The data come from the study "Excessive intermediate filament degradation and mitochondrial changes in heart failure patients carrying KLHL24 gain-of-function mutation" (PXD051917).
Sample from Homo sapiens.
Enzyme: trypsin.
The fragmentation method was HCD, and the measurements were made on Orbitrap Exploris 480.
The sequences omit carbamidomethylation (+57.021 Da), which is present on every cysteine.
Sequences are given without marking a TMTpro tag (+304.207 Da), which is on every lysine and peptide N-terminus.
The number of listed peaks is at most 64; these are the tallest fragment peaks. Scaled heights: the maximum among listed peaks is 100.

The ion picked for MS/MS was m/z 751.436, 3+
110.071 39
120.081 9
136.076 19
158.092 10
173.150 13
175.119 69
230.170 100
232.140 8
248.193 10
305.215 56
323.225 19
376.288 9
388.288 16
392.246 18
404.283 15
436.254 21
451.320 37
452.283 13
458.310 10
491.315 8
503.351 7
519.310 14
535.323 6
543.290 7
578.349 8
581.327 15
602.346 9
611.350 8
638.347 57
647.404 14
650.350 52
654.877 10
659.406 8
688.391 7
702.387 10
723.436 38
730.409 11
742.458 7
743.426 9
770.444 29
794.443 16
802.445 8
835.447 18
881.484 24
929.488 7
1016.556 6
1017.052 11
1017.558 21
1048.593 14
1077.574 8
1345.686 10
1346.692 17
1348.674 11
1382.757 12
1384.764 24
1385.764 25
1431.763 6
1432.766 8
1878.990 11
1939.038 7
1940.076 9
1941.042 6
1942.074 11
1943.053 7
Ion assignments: y1 +K at 451.320 | y3 +YE at 743.426 | b1 +S at 392.246 | b2 +V at 491.315 | b3 +S at 578.349 | b6 +AAD at 835.447 | b8 +LE at 1077.574 | imm. Y at 136.076 | cleaved tag at 305.215
Best match: SVSAADLEKYEK [90%]
Molecular formula: C82[13C]21H169N17[15N]6O31; Monoisotopic mass: 2251.2881 Da; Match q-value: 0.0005; Organism: Homo sapiens